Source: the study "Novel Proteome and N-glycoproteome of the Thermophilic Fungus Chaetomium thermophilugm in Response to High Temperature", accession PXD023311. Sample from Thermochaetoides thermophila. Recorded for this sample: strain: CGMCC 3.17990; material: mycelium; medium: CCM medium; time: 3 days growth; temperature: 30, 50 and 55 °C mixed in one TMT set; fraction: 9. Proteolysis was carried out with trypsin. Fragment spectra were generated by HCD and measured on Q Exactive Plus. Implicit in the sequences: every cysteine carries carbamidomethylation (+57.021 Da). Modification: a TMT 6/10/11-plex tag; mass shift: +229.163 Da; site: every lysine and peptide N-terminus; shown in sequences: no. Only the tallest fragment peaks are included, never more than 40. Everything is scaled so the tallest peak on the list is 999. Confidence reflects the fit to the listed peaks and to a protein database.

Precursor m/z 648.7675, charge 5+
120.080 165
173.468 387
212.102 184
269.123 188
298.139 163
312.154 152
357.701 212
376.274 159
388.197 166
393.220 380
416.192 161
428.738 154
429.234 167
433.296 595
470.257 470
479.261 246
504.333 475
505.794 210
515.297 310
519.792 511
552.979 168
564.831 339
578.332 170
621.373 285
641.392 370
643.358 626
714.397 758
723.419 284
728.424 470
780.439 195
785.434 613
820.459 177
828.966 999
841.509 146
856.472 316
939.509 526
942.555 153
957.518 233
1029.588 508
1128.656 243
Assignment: NIADAAATVVDTLVPNGFLVSTLSHAGK
Match probability: 99%
Other candidates: n/a
PTMs: only the fixed ones
Elemental formula: C139[13C]8H241N35[15N]2O44
Explained intensity: 75%
Cleavages seen: 18 of 27
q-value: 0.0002
Taxon: Chaetomium thermophilum
Order not fixed by the main ion series: N1-D4, V9-V14, G17-F18
Annotated peaks:
120.080 → Imm-F
212.102 → PN internal
269.123 → PNG internal
376.274 → y1
416.192 → PNGF internal
429.234 → VDTL internal
433.296 → y2
504.333 → y3
515.297 → y8²⁺
552.979 → y14³⁺
564.831 → y9²⁺
621.373 → y10²⁺
641.392 → y4
643.358 → b4
714.397 → b5
723.419 → y12²⁺
728.424 → y5
780.439 → y13²⁺
785.434 → b6
820.459 → y14-NH3²⁺
828.966 → y14²⁺
841.509 → y6
856.472 → b7
939.509 → b8-H2O
942.555 → y7
957.518 → b8
1029.588 → y8
1128.656 → y9